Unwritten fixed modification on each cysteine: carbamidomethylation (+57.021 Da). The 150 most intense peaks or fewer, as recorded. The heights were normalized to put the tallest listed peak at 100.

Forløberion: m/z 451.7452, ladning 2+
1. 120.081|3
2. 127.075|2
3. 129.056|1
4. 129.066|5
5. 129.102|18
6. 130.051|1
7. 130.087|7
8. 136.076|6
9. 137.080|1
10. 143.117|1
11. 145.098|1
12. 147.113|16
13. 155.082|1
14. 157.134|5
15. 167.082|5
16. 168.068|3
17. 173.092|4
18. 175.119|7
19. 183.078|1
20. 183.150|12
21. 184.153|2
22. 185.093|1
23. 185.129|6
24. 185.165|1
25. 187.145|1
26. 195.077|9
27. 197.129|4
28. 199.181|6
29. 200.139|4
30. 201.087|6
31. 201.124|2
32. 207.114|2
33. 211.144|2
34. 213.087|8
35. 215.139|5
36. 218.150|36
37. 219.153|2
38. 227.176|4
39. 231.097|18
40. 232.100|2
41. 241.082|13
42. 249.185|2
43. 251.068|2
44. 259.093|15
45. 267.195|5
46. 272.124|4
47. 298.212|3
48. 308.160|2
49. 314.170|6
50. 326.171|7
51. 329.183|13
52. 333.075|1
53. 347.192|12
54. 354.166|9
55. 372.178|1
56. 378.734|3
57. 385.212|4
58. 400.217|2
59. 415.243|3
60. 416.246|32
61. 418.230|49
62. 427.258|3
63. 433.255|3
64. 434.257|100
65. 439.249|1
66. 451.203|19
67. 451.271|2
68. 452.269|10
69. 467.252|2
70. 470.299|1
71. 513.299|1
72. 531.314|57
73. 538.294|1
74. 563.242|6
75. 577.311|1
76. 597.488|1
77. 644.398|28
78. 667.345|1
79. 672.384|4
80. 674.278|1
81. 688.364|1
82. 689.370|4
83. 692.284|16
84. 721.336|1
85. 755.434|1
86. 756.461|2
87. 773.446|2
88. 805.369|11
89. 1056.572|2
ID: EEILAQ[Deamidated]AK
Confidence: 99%
Intensity explained: 52% | Taxon: Homo sapiens | Measured neutral mass: 901.476 Da
What each peak is:
129.102,y1-H2O
130.087,y1-NH3
147.113,y1
157.134,internal-LA-CO
173.092,internal-AQ[Deamidated]-CO
185.129,internal-LA
199.181,internal-IL-CO
200.139,y2-H2O
201.087,internal-AQ[Deamidated]
201.124,y2-NH3
218.150,y2
219.153,y2 isotope
227.176,internal-IL
231.097,a2
232.100,a2 isotope
241.082,b2-H2O
259.093,b2
272.124,internal-AQ[Deamidated]A
298.212,internal-ILA
314.170,internal-LAQ[Deamidated]
329.183,y3-H2O
347.192,y3
354.166,b3-H2O
372.178,b3
385.212,internal-LAQ[Deamidated]A
400.217,y4-H2O
418.230,y4
427.258,internal-EILA
467.252,b4-H2O
531.314,y5
644.398,y6
755.434,y7-H2O
773.446,y7

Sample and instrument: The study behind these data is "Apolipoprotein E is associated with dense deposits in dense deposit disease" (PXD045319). The specimen is from Homo sapiens. Conditions of this sample: material: laser-microdissected glomeruli (FFPE kidney biopsy). The peptides come from proteins digested with trypsin.